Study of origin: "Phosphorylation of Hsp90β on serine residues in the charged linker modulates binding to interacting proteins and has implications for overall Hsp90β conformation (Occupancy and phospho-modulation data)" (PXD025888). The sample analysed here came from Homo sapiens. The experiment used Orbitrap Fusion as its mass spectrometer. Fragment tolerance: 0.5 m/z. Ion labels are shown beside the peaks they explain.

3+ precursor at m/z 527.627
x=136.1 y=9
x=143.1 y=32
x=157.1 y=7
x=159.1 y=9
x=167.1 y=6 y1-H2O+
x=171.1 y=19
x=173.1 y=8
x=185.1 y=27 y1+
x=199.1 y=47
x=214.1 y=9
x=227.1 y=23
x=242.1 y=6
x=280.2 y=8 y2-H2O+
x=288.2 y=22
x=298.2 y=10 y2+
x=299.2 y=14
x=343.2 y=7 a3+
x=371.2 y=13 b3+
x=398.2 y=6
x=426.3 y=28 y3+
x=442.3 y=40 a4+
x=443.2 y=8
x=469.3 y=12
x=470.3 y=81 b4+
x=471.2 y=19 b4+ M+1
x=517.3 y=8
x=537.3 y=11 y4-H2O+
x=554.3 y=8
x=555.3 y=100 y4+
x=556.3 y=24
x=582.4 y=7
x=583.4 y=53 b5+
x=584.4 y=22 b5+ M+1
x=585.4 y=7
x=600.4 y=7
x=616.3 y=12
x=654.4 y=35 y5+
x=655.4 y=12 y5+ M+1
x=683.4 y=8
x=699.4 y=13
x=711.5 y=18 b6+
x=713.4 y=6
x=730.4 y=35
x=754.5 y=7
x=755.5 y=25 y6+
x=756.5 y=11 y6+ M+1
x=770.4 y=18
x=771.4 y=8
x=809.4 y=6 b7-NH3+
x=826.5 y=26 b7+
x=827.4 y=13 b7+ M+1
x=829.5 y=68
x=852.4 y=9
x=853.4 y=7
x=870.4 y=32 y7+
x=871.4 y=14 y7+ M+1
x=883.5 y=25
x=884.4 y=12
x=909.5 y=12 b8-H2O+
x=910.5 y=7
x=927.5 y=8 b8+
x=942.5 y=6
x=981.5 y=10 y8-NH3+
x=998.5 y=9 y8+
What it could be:
1. R[Label:13C(6)15N(4)]GFVLQDTVEQLR[Label:13C(6)15N(4)], 0.99
Modified residues: a heavy SILAC label on R1 and a heavy SILAC label on R13; Calculated mass: 1579.8585 Da; Matched intensity: 55%; Bond coverage: 10 of 12; Observed mass: 1579.859 Da; Order not fixed by the main ion series: R1-F3